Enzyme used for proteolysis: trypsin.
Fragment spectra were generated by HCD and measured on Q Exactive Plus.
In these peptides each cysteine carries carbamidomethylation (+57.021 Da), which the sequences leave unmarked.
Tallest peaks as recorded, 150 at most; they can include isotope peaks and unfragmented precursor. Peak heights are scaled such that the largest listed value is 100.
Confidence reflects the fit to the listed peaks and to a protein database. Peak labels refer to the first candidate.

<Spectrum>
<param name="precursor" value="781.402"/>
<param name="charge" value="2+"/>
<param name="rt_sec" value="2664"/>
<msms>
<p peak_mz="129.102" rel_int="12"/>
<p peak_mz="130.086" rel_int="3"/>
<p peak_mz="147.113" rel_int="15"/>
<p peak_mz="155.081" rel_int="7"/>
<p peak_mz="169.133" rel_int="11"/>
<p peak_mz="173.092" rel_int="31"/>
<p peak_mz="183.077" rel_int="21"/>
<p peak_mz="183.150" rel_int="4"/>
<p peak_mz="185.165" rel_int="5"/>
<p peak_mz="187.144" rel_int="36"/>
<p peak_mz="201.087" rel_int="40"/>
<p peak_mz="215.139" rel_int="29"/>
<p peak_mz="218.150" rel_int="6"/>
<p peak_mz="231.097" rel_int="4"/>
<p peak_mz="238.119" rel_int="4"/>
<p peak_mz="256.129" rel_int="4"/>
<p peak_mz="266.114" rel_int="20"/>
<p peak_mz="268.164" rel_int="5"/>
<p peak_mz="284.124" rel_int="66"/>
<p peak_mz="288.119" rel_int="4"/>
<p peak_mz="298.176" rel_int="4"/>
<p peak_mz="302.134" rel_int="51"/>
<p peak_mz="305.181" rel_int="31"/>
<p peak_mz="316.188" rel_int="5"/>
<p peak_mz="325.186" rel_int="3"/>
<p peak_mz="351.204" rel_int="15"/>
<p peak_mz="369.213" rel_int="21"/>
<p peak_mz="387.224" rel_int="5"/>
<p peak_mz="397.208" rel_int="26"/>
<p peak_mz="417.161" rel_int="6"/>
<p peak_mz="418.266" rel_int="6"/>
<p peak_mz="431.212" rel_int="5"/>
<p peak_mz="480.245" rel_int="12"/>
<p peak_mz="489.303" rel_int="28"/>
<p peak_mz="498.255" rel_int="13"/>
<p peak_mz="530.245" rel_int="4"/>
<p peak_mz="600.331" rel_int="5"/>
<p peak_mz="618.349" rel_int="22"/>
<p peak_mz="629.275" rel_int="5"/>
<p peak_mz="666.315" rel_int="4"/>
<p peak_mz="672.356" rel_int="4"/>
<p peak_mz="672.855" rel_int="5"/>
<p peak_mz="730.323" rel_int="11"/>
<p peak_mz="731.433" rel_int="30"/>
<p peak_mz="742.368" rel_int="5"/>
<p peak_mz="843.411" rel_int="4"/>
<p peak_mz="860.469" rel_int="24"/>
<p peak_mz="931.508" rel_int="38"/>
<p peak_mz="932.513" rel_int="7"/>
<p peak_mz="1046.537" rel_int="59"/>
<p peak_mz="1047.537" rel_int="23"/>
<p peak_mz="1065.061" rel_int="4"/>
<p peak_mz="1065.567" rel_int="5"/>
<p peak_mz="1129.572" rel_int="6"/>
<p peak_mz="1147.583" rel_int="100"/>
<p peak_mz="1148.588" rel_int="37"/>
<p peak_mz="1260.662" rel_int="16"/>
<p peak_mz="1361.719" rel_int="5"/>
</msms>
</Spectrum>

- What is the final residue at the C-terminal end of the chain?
  K, that is, lysine.

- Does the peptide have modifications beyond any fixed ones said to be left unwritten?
  No modifications to list.

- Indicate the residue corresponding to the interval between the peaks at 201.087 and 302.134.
  The residue matching the gap of 101.047 is threonine (T), residue mass 101.048.

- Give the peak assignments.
  129.102 y1-H2O, 130.086 y1-NH3, 147.113 y1, 173.092 a2, 183.077 b2-H2O, 187.144 int TL-CO, 201.087 b2, 215.139 int TL, 218.150 y2, 284.124 b3-H2O, 288.119 int TDA, 298.176 int TLT-H2O, 302.134 b3, 305.181 y3, 316.188 int TLT, 387.224 int ATLT, 397.208 b4-H2O, 417.161 int TDAE, 418.266 y4, 431.212 int TLTD, 489.303 y5, 498.255 b5-H2O, 600.331 y6-H2O, 618.349 y6, 672.356 y13-H2O++, 672.855 y13-NH3++, 731.433 y7, 860.469 y8, 931.508 y9, 932.513 y9 13C, 1046.537 y10, 1047.537 y10 13C, 1129.572 y11-H2O, 1147.583 y11, 1148.588 y11 13C, 1260.662 y12, 1361.719 y13

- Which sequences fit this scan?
  EATLTDAEIEALSAK
Estimated probability: 0.99

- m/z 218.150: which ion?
  The peak at m/z 218.150 is the ion y2, which here means the last 2 residues (AK), charge 1+.

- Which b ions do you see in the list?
  b2 and b3.

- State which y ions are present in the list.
  y1, y2, y3, y4, y5, y6, y7, y8, y9, y10, y11, y12 and y13.